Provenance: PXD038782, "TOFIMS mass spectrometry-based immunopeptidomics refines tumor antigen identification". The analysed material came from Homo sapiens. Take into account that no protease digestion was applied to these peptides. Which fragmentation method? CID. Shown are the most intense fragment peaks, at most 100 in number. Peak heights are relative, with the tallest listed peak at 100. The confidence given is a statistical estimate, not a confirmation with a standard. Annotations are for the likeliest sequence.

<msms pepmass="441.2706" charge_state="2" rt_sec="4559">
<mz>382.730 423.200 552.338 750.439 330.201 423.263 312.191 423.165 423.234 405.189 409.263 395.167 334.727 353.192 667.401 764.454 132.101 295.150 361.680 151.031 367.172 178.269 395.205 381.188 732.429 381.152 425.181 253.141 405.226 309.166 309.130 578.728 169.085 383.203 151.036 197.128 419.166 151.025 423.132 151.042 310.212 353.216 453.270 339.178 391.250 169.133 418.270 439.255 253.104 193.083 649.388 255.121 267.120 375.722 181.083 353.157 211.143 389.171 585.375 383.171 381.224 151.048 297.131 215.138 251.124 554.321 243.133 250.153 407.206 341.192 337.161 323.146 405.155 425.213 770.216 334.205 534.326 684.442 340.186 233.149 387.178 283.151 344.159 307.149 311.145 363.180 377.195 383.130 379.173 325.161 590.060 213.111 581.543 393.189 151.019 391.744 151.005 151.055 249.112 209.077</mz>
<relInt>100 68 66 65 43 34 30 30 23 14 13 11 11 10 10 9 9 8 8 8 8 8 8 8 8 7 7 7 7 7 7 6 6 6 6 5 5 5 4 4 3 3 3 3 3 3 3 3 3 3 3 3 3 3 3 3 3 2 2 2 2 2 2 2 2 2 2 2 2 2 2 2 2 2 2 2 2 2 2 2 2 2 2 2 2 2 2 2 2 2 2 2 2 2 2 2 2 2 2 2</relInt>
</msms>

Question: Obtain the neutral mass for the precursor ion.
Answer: 880.527 Da, where the mass equals 2 times (m/z − 1.00728).

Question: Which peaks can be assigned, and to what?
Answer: 132.101 (y1), 233.149 (y2), 330.201 (y3), 197.128 (b2), 310.212 (b3), 439.255 (b4), 552.338 (b5), 649.388 (b6), 750.439 (b7), 215.138 (y2-18), 312.191 (y3-18), 554.321 (y5-18), 667.401 (y6-18), 764.454 (y7-18), 534.326 (b5-18), 732.429 (b7-18), 169.133 (a2), 340.186 (internal PIE), 453.270 (internal PIEI)

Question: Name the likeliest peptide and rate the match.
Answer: VPIEIPTI
Confidence: 0.98
Other contenders: nothing close

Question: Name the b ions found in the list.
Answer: b2, b3, b4, b5, b6 and b7.